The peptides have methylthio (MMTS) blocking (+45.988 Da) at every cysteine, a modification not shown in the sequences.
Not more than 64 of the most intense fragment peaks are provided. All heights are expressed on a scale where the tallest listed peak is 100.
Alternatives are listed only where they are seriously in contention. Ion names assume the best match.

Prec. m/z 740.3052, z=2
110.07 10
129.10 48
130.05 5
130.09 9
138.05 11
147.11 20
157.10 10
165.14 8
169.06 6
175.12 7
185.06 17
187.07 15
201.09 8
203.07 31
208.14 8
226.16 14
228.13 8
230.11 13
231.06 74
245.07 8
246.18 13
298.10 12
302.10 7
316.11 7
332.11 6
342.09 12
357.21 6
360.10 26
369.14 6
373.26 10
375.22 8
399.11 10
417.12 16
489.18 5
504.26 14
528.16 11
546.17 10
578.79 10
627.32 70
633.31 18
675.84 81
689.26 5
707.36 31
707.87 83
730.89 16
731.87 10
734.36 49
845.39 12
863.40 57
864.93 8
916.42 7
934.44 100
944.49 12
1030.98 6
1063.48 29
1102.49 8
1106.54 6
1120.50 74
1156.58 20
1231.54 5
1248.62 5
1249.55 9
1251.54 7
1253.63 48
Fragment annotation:
y1 +K 147.11
y2 +V 246.18
y3 +E 375.22
y4 +E 504.26
y5 +E 633.31
y6 +T 734.36
y7 +E 863.40
y8 +A 934.44
y9 +E 1063.48
y10 +G 1120.50
y11 +E 1249.55
b2 +DD 231.06
b3 +E 360.10
b4 +G 417.12
b5 +E 546.17
y1-H2O 129.10
y1-NH3 130.09
y3-H2O 357.21
y7-H2O 845.39
y8-H2O 916.42
y10-H2O 1102.49
y11-H2O 1231.54
b3-H2O 342.09
b4-H2O 399.11
b5-H2O 528.16
a2 203.07
a3 332.11
EG-H2O internal 169.06
EG internal 187.07
EA internal 201.09
DE internal 245.07
EGE-H2O internal 298.10
DEG internal 302.10
EGE internal 316.11
ETEE internal 489.18
ID: DDEGEAETEEEVK (0.99)
Modified residues: none
Elemental formula: C58H90N14O31
Calculated monoisotopic mass: 1478.5896 Da
Mass error: +4.2 ppm
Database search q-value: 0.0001

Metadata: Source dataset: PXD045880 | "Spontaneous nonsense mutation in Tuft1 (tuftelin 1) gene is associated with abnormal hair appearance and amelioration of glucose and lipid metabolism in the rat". Sample source (organism): Rattus norvegicus. Sample details: strain: BXH6 recombinant inbred; material: liver; genotype: Tuft1 nonsense mutant. enzyme=trypsin. Run on Orbitrap Exploris 480, fragmented with HCD.